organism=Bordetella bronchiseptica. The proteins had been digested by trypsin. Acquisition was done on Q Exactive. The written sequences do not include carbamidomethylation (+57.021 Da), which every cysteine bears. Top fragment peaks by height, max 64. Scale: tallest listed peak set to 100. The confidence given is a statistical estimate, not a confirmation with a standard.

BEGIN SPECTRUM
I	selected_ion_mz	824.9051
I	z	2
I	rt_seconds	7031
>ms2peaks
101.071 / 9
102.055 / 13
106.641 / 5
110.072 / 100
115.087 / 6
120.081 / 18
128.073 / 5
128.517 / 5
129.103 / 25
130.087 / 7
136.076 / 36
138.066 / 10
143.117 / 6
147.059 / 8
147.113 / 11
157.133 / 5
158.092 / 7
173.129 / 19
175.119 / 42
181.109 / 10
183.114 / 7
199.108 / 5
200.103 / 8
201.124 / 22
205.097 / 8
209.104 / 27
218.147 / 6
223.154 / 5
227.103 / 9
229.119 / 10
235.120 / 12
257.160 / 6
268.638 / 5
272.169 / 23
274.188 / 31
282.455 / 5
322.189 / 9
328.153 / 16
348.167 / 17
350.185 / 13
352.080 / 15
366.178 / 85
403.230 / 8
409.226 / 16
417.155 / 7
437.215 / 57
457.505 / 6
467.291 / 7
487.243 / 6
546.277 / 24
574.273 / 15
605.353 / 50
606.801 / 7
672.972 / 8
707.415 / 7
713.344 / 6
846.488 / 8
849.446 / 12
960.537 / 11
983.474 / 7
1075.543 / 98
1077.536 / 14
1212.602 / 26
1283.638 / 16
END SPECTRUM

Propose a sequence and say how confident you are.
- DLHAHPELGFEEVR (very strong)

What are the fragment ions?
110.072 is imm H | 1075.543 is y9 | 366.178 is b3 | 437.215 is b4 | 175.119 is y1 | 274.188 is y2 | 209.104 is internal-HA | 1212.602 is y10 | 546.277 is a5 | 201.124 is a2 | 120.081 is imm F | 348.167 is b3-18 | 1283.638 is y11 | 574.273 is b5 | 102.055 is imm E | 235.120 is internal-HP | 849.446 is y7 | 229.119 is b2 | 181.109 is internal-HA-28 | 322.189 is internal-LHA | 227.103 is internal-PE | 403.230 is y3 | 205.097 is internal-GF | 158.092 is y1-17 | 606.801 is y10^2 | 257.160 is y2-17 | 199.108 is internal-PE-28

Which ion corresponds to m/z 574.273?
For m/z 574.273, the assignment is b5: the first 5 residues (DLHAH), charge 1+.

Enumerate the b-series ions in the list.
b2, b3, b4 and b5.

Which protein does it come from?
Amidohydrolase (L490_4027, A0ABR4RB34), residues 23 to 36.